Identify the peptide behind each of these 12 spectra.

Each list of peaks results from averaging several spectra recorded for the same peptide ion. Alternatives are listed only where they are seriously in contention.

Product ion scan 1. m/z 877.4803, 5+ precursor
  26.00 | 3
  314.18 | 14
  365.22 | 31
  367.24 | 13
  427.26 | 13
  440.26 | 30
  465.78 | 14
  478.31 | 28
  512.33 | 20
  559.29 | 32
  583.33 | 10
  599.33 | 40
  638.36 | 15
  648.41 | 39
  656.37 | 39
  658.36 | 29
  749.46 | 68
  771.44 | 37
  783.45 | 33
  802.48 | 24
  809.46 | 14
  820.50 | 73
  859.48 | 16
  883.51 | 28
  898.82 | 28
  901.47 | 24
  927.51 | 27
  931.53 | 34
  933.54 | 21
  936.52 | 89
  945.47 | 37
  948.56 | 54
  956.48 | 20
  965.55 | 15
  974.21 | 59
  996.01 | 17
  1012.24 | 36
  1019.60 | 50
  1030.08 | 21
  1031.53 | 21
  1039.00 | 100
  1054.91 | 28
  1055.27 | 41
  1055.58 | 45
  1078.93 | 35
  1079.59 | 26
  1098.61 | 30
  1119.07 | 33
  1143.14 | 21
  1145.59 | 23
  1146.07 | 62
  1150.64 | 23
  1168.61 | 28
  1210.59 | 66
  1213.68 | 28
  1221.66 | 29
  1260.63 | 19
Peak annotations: 365.22 is y3; 478.31 is y4; 648.41 is y6; 749.46 is y7; 820.50 is y8; 948.56 is y9; 1019.60 is y10; 1150.64 is y11; 512.33 is b5; 901.47 is b16²⁺; 898.82 is b25³⁺; 936.52 is b26³⁺; 974.21 is b27³⁺; 1054.91 is b29³⁺; 802.48 is y8-H2O; 931.53 is y9-NH3; 465.78 is y9-H2O²⁺; 1168.61 is b11-NH3; 314.18 is int(LEA); 367.24 is int(PGVL); 427.26 is int(ILEA)
First choice: AVKNVSVNEPFFQGHFPGKPIFPGVLILEAMAQATGILAFK 90%
Mods: none
Theoretical neutral mass: 4382.3653 Da
Residues the ladder does not order: A1-V5, S6-F16, P17-V25, L28-E29, G36-I37, A39-K41

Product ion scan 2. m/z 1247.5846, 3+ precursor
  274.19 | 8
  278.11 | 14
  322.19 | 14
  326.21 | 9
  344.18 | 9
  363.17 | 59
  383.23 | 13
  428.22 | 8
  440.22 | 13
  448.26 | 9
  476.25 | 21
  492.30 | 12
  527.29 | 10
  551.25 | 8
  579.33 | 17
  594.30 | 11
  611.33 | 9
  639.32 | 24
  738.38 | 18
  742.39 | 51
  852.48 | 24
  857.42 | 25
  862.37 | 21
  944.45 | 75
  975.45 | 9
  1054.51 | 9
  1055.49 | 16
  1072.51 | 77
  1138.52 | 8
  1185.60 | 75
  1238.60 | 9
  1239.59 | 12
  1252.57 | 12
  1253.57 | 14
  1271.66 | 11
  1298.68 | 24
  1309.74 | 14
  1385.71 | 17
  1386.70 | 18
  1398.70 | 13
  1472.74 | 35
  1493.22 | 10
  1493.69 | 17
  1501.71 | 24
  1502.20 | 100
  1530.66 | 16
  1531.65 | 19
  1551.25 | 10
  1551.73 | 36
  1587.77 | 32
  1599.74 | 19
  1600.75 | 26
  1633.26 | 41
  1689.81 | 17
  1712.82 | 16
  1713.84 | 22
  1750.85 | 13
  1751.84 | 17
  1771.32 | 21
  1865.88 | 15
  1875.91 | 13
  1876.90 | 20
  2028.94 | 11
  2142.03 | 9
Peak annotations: 322.19 is y2; 492.30 is y4; 579.33 is y5; 742.39 is y6; 857.42 is y7; 944.45 is y8; 1072.51 is y9; 1185.60 is y10; 1298.68 is y11; 1385.71 is y12; 1472.74 is y13; 1587.77 is y14; 1750.85 is y15; 1865.88 is y16; 2028.94 is y17; 2142.03 is y18; 1502.20 is y25²⁺; 1551.73 is y26²⁺; 1633.26 is y27²⁺; 1689.81 is y28²⁺; 1771.32 is y29²⁺; 363.17 is b3; 476.25 is b4; 639.32 is b5; 738.38 is b6; 1599.74 is b13; 1712.82 is b14; 1875.91 is b15; 1054.51 is y9-H2O; 1055.49 is y9-NH3; 1493.69 is y25-NH3²⁺; 448.26 is a4; 611.33 is a5; 440.22 is int(YLY); 1386.70 is y12 isotope; 1600.75 is b13 isotope; 1713.84 is b14 isotope; 1751.84 is y15 isotope; 1876.90 is b15 isotope
First choice: AQYLYVPYRDQSDIYN[+0.9840]YDSSLLQSDYSGLFR 99%
Mods: deamidation on N16
Theoretical neutral mass: 3739.7318 Da
Residues the ladder does not order: A1-Q2, P7-D13, G28-L29, F30-R31

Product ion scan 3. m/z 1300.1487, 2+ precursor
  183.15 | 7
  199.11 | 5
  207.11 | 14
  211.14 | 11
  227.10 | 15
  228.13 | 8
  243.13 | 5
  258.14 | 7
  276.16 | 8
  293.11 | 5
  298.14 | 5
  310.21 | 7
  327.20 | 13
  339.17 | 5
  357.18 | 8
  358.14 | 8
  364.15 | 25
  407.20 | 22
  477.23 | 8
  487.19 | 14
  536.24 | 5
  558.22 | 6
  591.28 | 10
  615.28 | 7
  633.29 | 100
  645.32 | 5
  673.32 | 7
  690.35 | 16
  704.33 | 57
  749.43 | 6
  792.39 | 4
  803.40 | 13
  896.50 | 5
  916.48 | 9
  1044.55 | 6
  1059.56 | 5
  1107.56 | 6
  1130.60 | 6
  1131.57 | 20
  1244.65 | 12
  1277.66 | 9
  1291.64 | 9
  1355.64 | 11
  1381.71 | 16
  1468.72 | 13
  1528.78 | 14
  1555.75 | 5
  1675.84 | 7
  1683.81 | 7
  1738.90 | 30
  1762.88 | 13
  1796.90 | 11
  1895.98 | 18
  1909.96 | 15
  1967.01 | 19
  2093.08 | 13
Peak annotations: 276.16 is y2; 407.20 is y3; 536.24 is y4; 633.29 is y5; 704.33 is y6; 803.40 is y7; 916.48 is y8; 1044.55 is y9; 1131.57 is y10; 1244.65 is y11; 1381.71 is y12; 1528.78 is y13; 1675.84 is y14; 1762.88 is y15; 1909.96 is y16; 364.15 is b3; 477.23 is b4; 591.28 is b5; 690.35 is b6; 1355.64 is b11; 1468.72 is b12; 1555.75 is b13; 1683.81 is b14; 1796.90 is b15; 1895.98 is b16; 1967.01 is b17; 258.14 is y2-H2O; 615.28 is y5-H2O; 673.32 is b6-NH3; 207.11 is a2; 1291.64 is parent-NH3²⁺; 199.11 is int(PE-CO); 227.10 is int(PE); 228.13 is int(LN); 243.13 is int(EL); 293.11 is int(YE); 298.14 is int(APE); 327.20 is int(LNV); 339.17 is int(ELN-H2O); 357.18 is int(ELN); 358.14 is int(PEM); 487.19 is int(PEME)
First choice: AYELNVFSFFHLSQLVAPEMEK 99%
Mods: none
Theoretical neutral mass: 2598.2828 Da
Residues the ladder does not order: A1-E3, E21-K22

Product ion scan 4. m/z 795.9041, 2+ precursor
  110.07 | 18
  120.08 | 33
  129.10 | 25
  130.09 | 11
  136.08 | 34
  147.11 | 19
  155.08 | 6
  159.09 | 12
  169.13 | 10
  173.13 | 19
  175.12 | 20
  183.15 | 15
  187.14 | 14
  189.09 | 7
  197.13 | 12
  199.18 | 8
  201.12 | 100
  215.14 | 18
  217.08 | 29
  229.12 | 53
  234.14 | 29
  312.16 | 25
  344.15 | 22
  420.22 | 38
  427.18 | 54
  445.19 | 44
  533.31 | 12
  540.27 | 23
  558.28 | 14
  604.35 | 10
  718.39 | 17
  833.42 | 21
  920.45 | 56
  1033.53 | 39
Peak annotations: 147.11 is y1; 234.14 is y2; 420.22 is y3; 533.31 is y4; 604.35 is y5; 718.39 is y6; 833.42 is y7; 920.45 is y8; 1033.53 is y9; 229.12 is b2; 344.15 is b3; 445.19 is b4; 558.28 is b5; 129.10 is y1-H2O; 130.09 is y1-NH3; 427.18 is b4-H2O; 540.27 is b5-H2O; 201.12 is a2; 187.14 is int(TL-CO); 189.09 is int(DT-CO); 197.13 is int(TL-H2O); 215.14 is int(TL); 217.08 is int(DT); 159.09 is imm. W
First choice: DIDTLISN[+0.9840]NALWSK 90% / DIDTLISNN[+0.9840]ALWSK 10%
Mods: deamidation on N8
Theoretical neutral mass: 1589.7937 Da
Residues the ladder does not order: D1-I2

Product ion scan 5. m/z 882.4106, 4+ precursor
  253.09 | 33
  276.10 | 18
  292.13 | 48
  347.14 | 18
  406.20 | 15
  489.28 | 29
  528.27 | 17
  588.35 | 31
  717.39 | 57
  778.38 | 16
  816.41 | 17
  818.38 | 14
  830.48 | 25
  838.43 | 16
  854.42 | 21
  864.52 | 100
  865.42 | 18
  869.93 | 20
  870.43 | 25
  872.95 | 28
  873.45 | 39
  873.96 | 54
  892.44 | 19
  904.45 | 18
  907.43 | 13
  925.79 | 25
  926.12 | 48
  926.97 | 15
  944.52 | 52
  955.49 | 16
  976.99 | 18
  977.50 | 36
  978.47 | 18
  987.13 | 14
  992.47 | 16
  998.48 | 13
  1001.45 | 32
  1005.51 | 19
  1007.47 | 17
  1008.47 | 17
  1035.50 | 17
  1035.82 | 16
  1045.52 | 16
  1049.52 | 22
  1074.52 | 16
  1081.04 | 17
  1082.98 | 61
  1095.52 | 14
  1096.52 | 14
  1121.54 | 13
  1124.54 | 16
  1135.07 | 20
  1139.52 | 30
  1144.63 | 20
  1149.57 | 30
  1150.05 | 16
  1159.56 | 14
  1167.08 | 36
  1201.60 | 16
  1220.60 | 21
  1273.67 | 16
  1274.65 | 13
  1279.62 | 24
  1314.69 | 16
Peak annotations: 489.28 is y5; 588.35 is y6; 717.39 is y7; 830.48 is y8; 944.52 is y9; 1144.63 is y11; 1273.67 is y12; 253.09 is b2; 1159.56 is y21-NH3²⁺; 1274.65 is y12 isotope
First choice: DHTSDQLHEEFDAKDN[+0.9840]QELESLNIEVSVAGR 90%
Mods: deamidation on N16
Theoretical neutral mass: 3525.6132 Da
Residues the ladder does not order: D1-H2, T3-L19, S21-L22, S27-R31

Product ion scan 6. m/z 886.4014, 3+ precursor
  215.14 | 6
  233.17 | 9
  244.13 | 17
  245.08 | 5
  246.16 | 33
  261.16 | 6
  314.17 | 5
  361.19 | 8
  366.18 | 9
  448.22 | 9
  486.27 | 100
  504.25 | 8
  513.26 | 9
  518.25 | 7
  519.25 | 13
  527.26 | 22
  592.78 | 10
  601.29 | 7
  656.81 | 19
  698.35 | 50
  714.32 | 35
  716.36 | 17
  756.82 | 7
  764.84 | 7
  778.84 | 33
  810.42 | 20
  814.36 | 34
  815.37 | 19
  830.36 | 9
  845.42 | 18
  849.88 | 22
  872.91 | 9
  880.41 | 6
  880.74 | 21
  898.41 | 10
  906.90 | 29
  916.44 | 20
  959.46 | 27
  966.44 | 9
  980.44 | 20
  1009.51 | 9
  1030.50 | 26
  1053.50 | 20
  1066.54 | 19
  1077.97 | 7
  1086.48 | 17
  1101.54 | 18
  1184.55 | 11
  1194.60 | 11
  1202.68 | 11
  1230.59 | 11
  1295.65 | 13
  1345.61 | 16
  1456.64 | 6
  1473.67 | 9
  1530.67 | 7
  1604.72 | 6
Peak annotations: 486.27 is y4; 601.29 is y5; 698.35 is y6; 845.42 is y7; 959.46 is y8; 1030.50 is y9; 1101.54 is y10; 1230.59 is y11; 1345.61 is y12; 1473.67 is y13; 1604.72 is y14; 245.08 is b2; 916.44 is b8; 1053.50 is b9; 527.26 is b9²⁺; 1184.55 is b10; 592.78 is b10²⁺; 656.81 is b11²⁺; 714.32 is b12²⁺; 778.84 is b13²⁺; 814.36 is b14²⁺; 849.88 is b15²⁺; 906.90 is b16²⁺; 980.44 is b17²⁺; 1086.48 is b19²⁺; 1456.64 is y13-NH3; 518.25 is b9-H2O²⁺; 1077.97 is b19-NH3²⁺; 880.41 is parent-H2O³⁺; 880.74 is parent-NH3³⁺
First choice: DEVDRTVTHMQDEAANFPDPVDR 99%
Mods: none
Theoretical neutral mass: 2656.1824 Da
Residues the ladder does not order: D1-E2, V3-T8, P20-R23

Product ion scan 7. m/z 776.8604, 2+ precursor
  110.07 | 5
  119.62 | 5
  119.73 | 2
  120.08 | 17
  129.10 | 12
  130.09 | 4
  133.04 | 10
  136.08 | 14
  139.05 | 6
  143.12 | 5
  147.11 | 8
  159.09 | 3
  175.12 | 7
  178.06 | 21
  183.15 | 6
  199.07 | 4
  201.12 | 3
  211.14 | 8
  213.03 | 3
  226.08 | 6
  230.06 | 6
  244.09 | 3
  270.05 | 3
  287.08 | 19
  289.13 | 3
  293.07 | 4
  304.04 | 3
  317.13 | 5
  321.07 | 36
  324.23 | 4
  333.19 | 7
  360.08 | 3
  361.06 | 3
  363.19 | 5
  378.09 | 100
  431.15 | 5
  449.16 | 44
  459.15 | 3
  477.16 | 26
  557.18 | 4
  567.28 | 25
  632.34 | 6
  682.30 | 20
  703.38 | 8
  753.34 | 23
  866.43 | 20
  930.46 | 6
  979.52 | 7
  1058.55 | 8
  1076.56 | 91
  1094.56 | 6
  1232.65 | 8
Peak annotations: 147.11 is y1; 363.19 is y3; 567.28 is y5; 682.30 is y6; 753.34 is y7; 866.43 is y8; 979.52 is y9; 1076.56 is y10; 1232.65 is y12; 321.07 is b2; 378.09 is b3; 477.16 is b4; 129.10 is y1-H2O; 130.09 is y1-NH3; 1058.55 is y10-H2O; 360.08 is b3-H2O; 459.15 is b4-H2O; 133.04 is a1; 293.07 is a2; 449.16 is a4; 183.15 is int(PL-CO); 211.14 is int(PL); 244.09 is int(AN[+0.9840]G); 317.13 is int(C[+57.0215]GV); 324.23 is int(PLI); 120.08 is imm. F
First choice: C[+57.0215]C[+57.0215]GVPLIAN[+0.9840]GFTDK 99%
Mods: carbamidomethylation on C1, carbamidomethylation on C2 and deamidation on N9
Theoretical neutral mass: 1551.7062 Da
Residues the ladder does not order: G10-F11, T12-D13

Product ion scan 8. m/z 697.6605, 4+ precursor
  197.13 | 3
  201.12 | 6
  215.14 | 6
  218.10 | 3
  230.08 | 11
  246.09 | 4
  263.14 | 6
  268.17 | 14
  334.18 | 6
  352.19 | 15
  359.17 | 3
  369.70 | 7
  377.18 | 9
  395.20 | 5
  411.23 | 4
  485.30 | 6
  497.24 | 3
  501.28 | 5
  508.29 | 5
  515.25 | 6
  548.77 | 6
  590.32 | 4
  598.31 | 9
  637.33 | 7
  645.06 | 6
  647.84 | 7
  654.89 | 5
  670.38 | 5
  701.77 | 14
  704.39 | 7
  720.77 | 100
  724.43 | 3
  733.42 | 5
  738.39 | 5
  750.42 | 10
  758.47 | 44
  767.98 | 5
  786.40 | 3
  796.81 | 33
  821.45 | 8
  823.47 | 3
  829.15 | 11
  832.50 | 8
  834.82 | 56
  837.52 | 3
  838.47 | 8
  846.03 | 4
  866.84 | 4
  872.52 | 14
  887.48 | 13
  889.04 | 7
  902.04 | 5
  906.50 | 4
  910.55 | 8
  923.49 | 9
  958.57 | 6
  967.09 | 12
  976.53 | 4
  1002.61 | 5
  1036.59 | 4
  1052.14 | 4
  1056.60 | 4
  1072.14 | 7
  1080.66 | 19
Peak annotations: 485.30 is y8²⁺; 654.89 is y11²⁺; 846.03 is y14²⁺; 910.55 is y15²⁺; 967.09 is y16²⁺; 645.06 is y16³⁺; 1052.14 is y18²⁺; 701.77 is y18³⁺; 1080.66 is y19²⁺; 720.77 is y19³⁺; 758.47 is y20³⁺; 796.81 is y21³⁺; 834.82 is y22³⁺; 872.52 is y23³⁺; 515.25 is b5; 724.43 is y12-NH3²⁺; 837.52 is y14-NH3²⁺; 902.04 is y15-NH3²⁺; 958.57 is y16-NH3²⁺; 1072.14 is y19-NH3²⁺; 268.17 is b3-H2O; 497.24 is b5-H2O; 197.13 is int(TI-H2O); 215.14 is int(TI); 230.08 is int(ND)
First choice: ATINDIGGILELIRPLEQQGILVRR 90%
Mods: none
Theoretical neutral mass: 2786.6130 Da
Residues the ladder does not order: A1-T2, G8-I9, L12-R14, P15-E17, Q18-R25

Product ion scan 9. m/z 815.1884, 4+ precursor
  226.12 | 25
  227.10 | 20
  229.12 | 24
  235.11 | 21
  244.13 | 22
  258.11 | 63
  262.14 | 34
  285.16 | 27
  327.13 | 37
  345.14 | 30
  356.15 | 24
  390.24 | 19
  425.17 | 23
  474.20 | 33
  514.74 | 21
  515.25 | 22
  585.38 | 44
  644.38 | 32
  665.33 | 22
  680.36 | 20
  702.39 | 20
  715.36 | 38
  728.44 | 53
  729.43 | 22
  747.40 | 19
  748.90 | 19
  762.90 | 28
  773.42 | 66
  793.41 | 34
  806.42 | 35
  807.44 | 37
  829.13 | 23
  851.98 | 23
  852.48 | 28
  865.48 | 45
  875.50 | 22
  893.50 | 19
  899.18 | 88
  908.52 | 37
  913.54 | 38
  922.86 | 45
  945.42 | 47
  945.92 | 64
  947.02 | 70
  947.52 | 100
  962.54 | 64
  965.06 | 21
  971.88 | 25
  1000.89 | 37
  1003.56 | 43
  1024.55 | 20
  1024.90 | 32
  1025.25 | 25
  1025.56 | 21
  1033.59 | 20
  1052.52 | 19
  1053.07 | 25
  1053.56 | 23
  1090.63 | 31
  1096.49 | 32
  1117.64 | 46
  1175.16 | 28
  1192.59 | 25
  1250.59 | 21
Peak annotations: 262.14 is y2; 390.24 is y3; 728.44 is y6; 875.50 is y7; 962.54 is y8; 1090.63 is y9; 702.39 is y12²⁺; 851.98 is y15²⁺; 908.52 is y16²⁺; 965.06 is y17²⁺; 1033.59 is y18²⁺; 1117.64 is y20²⁺; 829.13 is y22³⁺; 899.18 is y24³⁺; 922.86 is y25³⁺; 971.88 is y26³⁺; 1000.89 is y27³⁺; 258.11 is b3; 345.14 is b4; 1192.59 is b12; 665.33 is b13²⁺; 244.13 is y2-H2O; 327.13 is b4-H2O; 474.20 is b5-H2O; 226.12 is int(PQ); 235.11 is int(SF); 729.43 is y6 isotope; 852.48 is y15²⁺ isotope
First choice: DAASFAPLHNPAHLIGIEEALKSFPQLKDK 99%
Mods: none
Theoretical neutral mass: 3256.7244 Da
Residues the ladder does not order: D1-A3, P7-L8, H9-N10, P11-A12, G16-E18, E19-L21, P25-L27, D29-K30

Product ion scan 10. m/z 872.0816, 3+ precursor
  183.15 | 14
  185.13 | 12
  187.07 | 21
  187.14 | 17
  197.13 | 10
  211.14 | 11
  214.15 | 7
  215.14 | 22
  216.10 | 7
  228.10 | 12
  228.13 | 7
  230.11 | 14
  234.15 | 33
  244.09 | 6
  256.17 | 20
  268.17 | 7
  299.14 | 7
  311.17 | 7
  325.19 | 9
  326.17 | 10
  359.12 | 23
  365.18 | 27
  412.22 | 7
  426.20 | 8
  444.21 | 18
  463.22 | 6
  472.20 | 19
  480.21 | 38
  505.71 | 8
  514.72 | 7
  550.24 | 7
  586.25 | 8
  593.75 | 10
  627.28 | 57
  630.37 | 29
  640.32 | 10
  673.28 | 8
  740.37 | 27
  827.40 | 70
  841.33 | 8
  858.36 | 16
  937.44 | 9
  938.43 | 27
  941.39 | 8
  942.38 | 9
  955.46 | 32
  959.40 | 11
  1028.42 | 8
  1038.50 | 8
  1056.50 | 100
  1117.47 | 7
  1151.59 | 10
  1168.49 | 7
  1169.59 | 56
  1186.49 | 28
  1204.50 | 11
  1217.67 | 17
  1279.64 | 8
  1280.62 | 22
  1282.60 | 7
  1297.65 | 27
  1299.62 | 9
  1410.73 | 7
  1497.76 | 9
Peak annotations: 234.15 is y2; 365.18 is y3; 480.21 is y4; 627.28 is y5; 740.37 is y6; 827.40 is y7; 955.46 is y8; 1056.50 is y9; 1169.59 is y10; 1297.65 is y11; 1410.73 is y12; 1497.76 is y13; 187.07 is b2; 359.12 is b4; 472.20 is b5; 586.25 is b6; 673.28 is b7; 858.36 is b9; 959.40 is b10; 1117.47 is b12; 1204.50 is b13; 937.44 is y8-H2O; 938.43 is y8-NH3; 1038.50 is y9-H2O; 1279.64 is y11-H2O; 1280.62 is y11-NH3; 640.32 is y11-H2O²⁺; 841.33 is b9-NH3; 941.39 is b10-H2O; 942.38 is b10-NH3; 1028.42 is b11-H2O; 1186.49 is b13-H2O; 444.21 is a5; 187.14 is int(LT-CO); 197.13 is int(LT-H2O); 215.14 is int(LT); 216.10 is int(QS); 228.13 is int(IN); 230.11 is int(TQ); 244.09 is int(AN[+0.9840]G); 463.22 is int(SIFD)
First choice: DAN[+0.9840]GINSNATSASLQLTQSIFDMSK 99%
Mods: deamidation on N3
Theoretical neutral mass: 2613.2228 Da
Residues the ladder does not order: D1-A2, N3-G4, N8-A9, S11-A12, S24-K25

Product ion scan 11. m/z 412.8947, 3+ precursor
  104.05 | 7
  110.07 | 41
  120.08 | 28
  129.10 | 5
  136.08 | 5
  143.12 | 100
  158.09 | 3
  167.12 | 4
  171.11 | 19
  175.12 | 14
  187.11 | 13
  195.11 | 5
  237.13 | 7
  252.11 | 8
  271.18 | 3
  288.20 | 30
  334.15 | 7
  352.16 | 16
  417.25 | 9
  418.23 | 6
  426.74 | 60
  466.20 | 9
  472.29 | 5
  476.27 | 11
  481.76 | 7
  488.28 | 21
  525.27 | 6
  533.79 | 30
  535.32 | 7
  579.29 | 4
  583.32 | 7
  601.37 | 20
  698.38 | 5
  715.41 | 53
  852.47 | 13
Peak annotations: 175.12 is y1; 288.20 is y2; 417.25 is y3; 488.28 is y4; 601.37 is y5; 715.41 is y6; 852.47 is y7; 426.74 is y7²⁺; 476.27 is y8²⁺; 533.79 is y9²⁺; 583.32 is y10²⁺; 171.11 is b2; 158.09 is y1-NH3; 271.18 is y2-NH3; 698.38 is y6-NH3; 418.23 is y7-NH3²⁺; 525.27 is y9-NH3²⁺; 143.12 is a2; 237.13 is int(VH); 252.11 is int(HN); 352.16 is int(DVH); 466.20 is int(DVHN); 110.07 is imm. H
First choice: AVDVHNLAELR 99%
Mods: none
Theoretical neutral mass: 1235.6622 Da
Residues the ladder does not order: none

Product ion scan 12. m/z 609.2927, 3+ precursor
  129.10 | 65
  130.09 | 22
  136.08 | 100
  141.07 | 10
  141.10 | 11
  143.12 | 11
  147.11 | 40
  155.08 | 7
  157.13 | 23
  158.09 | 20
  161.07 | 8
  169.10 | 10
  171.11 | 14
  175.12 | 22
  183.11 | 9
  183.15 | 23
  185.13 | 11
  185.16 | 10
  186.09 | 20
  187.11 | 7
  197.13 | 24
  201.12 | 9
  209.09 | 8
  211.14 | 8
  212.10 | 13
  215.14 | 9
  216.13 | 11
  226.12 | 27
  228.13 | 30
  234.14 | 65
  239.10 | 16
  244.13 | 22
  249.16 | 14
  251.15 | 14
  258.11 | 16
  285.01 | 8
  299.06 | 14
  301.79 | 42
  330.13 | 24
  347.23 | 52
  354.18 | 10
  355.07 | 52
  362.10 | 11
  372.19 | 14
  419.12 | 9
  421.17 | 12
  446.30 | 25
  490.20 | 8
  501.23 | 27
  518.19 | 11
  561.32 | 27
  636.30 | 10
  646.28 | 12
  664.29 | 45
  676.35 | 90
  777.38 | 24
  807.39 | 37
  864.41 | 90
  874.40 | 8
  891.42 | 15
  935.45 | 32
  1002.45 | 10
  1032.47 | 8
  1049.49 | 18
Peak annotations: 147.11 is y1; 234.14 is y2; 347.23 is y3; 446.30 is y4; 561.32 is y5; 676.35 is y6; 807.39 is y7; 864.41 is y8; 935.45 is y9; 1049.49 is y10; 244.13 is b2; 372.19 is b3; 501.23 is b4; 664.29 is b5; 777.38 is b6; 891.42 is b7; 129.10 is y1-H2O; 130.09 is y1-NH3; 215.14 is y4-NH3²⁺; 1032.47 is y10-NH3; 226.12 is b2-H2O; 354.18 is b3-H2O; 646.28 is b5-H2O; 874.40 is b7-NH3; 1002.45 is b9-NH3; 216.13 is a2; 636.30 is a5; 158.09 is int(NA-CO); 183.11 is int(LS-H2O); 186.09 is int(NA); 201.12 is int(LS); 228.13 is int(LN); 258.11 is int(QE); 330.13 is int(DDV); 362.10 is int(MDD); 419.12 is int(GMDD); 421.17 is int(QEY); 136.08 is imm. Y
First choice: DKQEYLNAGMDDVLSK 99%
Mods: none
Theoretical neutral mass: 1824.8564 Da
Residues the ladder does not order: D1-K2

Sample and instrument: Sample organism: Escherichia coli. Peptides were fragmented with HCD.